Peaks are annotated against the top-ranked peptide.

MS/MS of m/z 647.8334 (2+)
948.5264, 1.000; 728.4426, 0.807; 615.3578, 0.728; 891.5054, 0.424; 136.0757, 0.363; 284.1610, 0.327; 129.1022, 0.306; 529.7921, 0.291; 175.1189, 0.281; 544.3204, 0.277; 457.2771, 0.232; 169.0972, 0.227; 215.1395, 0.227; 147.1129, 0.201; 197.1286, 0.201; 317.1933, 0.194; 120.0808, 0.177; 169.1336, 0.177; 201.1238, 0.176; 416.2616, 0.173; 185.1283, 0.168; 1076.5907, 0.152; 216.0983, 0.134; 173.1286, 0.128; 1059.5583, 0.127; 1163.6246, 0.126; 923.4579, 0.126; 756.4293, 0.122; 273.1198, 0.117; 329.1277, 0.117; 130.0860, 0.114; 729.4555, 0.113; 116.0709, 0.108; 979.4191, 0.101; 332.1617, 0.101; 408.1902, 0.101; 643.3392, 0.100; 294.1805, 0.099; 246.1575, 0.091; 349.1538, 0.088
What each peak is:
175.12: y1 +R
246.16: y2 +A
317.19: y3 +A
416.26: y4 +V
544.32: y5 +Q
615.36: y6 +A
728.44: y7 +L
891.51: y8 +Y
948.53: y9 +G
1076.59: y10 +Q
1163.62: y11 +S
1059.56: y10-NH3
329.13: b3-H2O
185.13: int LA
216.10: int SQ
273.12: int SQG
349.15: int QGY
136.08: imm. Y
Best hit: MSQGYLAQVAAR 0.50 or MSQGYIAQVAAR 0.50
I/L variants: identical fragment masses.
Neutral mass: 1293.652 Da

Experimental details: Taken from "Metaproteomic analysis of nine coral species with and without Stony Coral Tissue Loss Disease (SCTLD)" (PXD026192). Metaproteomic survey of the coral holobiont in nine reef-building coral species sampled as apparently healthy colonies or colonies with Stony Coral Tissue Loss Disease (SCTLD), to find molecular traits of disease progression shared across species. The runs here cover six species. The sample: organism: Pseudodiploria strigosa; material: coral nubbin (tissue with skeleton). Proteolytic enzyme: trypsin. Data acquired on Orbitrap Fusion Lumos.